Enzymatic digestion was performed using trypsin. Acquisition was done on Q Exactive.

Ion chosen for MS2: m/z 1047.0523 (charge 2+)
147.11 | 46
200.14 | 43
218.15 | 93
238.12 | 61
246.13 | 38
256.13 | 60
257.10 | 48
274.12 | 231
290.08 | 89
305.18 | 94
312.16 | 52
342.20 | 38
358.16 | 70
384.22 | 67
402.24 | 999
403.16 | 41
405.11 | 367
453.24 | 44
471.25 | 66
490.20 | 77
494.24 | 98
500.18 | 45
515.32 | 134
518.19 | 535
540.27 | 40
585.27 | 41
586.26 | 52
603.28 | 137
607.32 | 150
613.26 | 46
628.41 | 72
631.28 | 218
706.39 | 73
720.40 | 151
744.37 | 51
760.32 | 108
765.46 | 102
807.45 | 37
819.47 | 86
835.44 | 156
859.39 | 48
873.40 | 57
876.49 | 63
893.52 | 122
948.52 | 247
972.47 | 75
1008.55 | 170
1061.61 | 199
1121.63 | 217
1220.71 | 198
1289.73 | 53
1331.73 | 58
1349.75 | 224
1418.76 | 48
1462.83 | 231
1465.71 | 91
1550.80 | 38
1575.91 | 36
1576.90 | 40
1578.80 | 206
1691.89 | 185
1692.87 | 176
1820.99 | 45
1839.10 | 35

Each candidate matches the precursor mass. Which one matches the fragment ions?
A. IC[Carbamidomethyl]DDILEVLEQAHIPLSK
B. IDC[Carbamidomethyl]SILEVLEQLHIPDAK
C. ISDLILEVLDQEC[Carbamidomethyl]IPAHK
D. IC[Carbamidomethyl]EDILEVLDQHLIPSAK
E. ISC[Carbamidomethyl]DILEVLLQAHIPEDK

Which one? D, IC[Carbamidomethyl]EDILEVLDQHLIPSAK. b and y ions that find a matching peak: 5 for A, 3 for B, 1 for C, 24 for D and 1 for E.

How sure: 99%
Peaks accounted for: 147.11 y_1, 218.15 y_2, 305.18 y_3, 402.24 y_4, 515.32 y_5, 628.41 y_6, 765.46 y_7, 893.52 y_8, 1008.55 y_9, 1121.63 y_10, 1220.71 y_11, 1349.75 y_12, 1462.83 y_13, 1575.91 y_14, 274.12 b_2, 403.16 b_3, 518.19 b_4, 631.28 b_5, 744.37 b_6, 873.40 b_7, 972.47 b_8, 1465.71 b_12, 1578.80 b_13, 1691.89 b_14, 200.14 y_2-H2O, 384.22 y_4-H2O, 876.49 y_8-NH3, 1331.73 y_12-H2O, 500.18 b_4-H2O, 613.26 b_5-H2O, 246.13 a_2, 490.20 a_4, 603.28 a_5, 1550.80 a_13, 238.12 int. PSA-H2O, 256.13 int. PSA, 290.08 int. C[Carbamidomethyl]E, 342.20 int. DIL, 358.16 int. EDI, 405.11 int. C[Carbamidomethyl]ED, 471.25 int. EDIL, 494.24 int. LDQH